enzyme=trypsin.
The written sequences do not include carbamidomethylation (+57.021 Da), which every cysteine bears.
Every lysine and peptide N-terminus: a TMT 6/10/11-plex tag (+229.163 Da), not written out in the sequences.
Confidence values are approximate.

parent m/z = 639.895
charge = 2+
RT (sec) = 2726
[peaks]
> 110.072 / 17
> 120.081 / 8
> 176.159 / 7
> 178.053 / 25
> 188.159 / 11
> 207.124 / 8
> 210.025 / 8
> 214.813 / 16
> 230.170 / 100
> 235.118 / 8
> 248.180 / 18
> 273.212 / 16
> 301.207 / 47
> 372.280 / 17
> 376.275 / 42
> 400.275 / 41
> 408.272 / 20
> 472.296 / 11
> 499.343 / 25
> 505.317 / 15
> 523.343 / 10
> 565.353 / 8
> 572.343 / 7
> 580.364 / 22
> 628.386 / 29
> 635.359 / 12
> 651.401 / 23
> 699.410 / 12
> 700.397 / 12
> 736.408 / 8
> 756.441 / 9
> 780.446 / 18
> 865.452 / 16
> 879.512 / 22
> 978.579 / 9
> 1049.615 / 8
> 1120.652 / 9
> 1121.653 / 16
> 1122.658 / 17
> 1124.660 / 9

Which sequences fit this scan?
1) AVVEAGFK [0.99]

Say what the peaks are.
376.275	y(1)
523.343	y(2)
580.364	y(3)
651.401	y(4)
780.446	y(5)
879.512	y(6)
978.579	y(7)
301.207	b(1)
400.275	b(2)
499.343	b(3)
628.386	b(4)
756.441	b(6)
273.212	a(1)
372.280	a(2)
120.081	immonium F
230.170	intact tag